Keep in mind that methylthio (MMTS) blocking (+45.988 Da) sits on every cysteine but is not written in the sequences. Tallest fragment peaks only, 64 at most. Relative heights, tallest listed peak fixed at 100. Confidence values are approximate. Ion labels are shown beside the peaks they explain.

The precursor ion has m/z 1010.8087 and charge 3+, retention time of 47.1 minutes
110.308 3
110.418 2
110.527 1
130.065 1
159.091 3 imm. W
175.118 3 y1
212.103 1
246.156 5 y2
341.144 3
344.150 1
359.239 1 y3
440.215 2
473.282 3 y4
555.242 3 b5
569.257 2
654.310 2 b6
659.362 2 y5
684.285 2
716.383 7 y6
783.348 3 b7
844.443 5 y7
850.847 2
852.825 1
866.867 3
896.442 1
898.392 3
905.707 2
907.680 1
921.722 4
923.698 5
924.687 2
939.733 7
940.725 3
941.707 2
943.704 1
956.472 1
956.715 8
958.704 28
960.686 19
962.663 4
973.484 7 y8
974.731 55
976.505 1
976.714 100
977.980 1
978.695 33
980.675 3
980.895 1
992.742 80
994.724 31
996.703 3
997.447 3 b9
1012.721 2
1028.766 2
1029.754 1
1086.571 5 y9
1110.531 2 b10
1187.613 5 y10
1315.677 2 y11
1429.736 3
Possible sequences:
- VDPNEVEDVIWGCVNQTLEQGWNIAR | 0.90
Modifications: only the fixed ones; Molecular formula: C131H200N36O43S2; Calculated mass: 3029.4011 Da; Intensity explained: 12%; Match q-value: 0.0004; Precursor neutral mass: 3029.404 Da; Order not fixed by the main ion series: V1-E5, D8-V9, W11-N15

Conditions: Proteolytic enzyme: trypsin. These are HCD spectra acquired on Orbitrap Exploris 480.